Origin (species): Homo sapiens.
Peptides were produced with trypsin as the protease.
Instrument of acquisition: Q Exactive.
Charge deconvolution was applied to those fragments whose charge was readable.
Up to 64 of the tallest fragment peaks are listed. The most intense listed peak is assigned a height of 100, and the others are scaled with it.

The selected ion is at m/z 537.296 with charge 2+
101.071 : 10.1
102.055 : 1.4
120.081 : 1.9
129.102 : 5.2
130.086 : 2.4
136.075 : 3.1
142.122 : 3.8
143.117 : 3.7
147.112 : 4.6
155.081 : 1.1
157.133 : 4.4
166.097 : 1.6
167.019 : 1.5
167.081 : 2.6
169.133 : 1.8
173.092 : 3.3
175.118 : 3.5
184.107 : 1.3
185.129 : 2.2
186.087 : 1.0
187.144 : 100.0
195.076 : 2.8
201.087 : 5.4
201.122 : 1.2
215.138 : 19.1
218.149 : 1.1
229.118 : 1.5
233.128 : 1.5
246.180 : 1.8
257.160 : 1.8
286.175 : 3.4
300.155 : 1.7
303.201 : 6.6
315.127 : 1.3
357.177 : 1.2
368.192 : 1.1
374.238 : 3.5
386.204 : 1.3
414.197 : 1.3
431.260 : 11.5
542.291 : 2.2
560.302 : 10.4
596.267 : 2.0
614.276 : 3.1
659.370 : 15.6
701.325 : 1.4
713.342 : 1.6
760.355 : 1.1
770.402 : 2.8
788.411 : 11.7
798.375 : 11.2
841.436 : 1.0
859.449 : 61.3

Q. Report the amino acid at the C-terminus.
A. It is lysine (K).

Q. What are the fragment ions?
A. 147.112: y1 +K; 246.180: y2 +V; 303.201: y3 +G; 374.238: y4 +A; 431.260: y5 +G; 560.302: y6 +E; 659.370: y7 +V; 788.411: y8 +E; 859.449: y9 +A; 215.138: b2 +TI; 286.175: b3 +A; 129.102: y1-H2O; 130.086: y1-NH3; 542.291: y6-H2O; 770.402: y8-H2O; 841.436: y9-H2O; 187.144: a2; 157.133: internal-IA-CO; 173.092: internal-AE-CO; 185.129: internal-IA; 186.087: internal-GAG; 201.087: internal-AE; 201.122: internal-EV-CO; 229.118: internal-EV; 300.155: internal-AEV; 315.127: internal-EGAG; 357.177: internal-VEGA; 102.055: imm(E)

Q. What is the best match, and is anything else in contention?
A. {"TIAEVEGAGVK": "99%"}

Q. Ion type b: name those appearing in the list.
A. b2 and b3.

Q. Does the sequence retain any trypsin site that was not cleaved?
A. The peptide contains none.